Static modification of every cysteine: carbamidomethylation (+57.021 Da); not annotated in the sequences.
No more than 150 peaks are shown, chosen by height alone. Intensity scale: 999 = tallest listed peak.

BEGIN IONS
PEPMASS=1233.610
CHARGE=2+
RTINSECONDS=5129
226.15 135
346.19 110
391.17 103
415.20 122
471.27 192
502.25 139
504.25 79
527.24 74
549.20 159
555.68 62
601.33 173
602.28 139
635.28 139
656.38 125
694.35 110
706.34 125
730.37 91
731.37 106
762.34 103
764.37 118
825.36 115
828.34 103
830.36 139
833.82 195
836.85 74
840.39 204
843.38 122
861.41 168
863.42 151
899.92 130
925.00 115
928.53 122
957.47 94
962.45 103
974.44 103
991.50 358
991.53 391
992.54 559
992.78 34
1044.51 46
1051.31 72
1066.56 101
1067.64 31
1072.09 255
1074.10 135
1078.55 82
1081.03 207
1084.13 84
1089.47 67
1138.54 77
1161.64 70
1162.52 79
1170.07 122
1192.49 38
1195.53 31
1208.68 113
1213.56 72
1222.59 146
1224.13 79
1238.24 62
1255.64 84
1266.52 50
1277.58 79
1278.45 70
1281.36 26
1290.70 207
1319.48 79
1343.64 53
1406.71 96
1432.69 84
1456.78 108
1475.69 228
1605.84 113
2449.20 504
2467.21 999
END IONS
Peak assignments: y8 (991.53), y10 +AV (1161.64), y11 +E (1290.70), y14 +TVD (1605.84), b5 (502.25), b7 +LD (730.37), b8 +M (861.41), b9 +T (962.45), b14 (1475.69), y12-H2O^2 (694.35), y19-H2O^2 (1081.03), b8-H2O (843.38)
Interpretation: SISDVLDMTVDEAVPFFENIPK (fairly high, 90%)
PTMs: none; Molecular formula: C111H172N24O37S; Intensity explained: 19%; Backbone bonds with an ion: 7 of 21; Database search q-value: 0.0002; Observed mass: 2465.205 Da; Order taken from the database: S1-V5, L6-D7, V10-D11, A13-V14, P15-K22

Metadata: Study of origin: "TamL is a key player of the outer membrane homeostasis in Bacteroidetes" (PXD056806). Organism(s): Flavobacterium johnsoniae. The sample: medium: CYE medium. Digestion enzyme: trypsin. The spectra were recorded on timsTOF Pro.